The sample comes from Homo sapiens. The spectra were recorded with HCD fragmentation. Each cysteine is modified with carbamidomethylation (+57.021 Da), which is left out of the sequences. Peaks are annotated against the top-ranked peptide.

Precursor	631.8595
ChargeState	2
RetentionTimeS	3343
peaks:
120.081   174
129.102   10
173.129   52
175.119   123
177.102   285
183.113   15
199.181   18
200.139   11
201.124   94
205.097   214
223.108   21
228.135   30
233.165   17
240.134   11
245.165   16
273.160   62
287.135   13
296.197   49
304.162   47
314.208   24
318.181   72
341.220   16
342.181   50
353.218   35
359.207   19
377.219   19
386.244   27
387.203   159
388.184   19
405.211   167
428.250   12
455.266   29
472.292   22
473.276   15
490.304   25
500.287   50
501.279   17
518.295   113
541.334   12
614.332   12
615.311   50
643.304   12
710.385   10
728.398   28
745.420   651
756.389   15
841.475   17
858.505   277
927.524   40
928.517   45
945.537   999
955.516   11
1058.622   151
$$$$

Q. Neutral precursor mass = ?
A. M = (m/z − 1.00728) × 2 = 1261.704 Da.

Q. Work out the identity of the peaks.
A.
- y1, 175.119
- y2, 304.162
- y8, 945.537
- y8++, 473.276
- y9, 1058.622
- b2, 205.097
- b3, 318.181
- b4, 405.211
- b5, 518.295
- b7, 745.420
- b8, 858.505
- y2-NH3, 287.135
- y3-NH3, 388.184
- y5-H2O, 614.332
- y5-NH3, 615.311
- y8-H2O, 927.524
- y8-NH3, 928.517
- b4-H2O, 387.203
- b5-H2O, 500.287
- b7-NH3, 728.398
- b8-NH3, 841.475
- a2, 177.102
- a4, 377.219
- a5, 490.304
- internal IS-CO, 173.129
- internal IS-H2O, 183.113
- internal LN-CO, 200.139
- internal IS, 201.124
- internal LN, 228.135
- internal ISL-H2O, 296.197
- internal ISL, 314.208
- internal LLN, 341.220
- internal SLLN, 428.250
- imm(F), 120.081

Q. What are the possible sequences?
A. GFISLLNLTER
Estimated confidence: 99%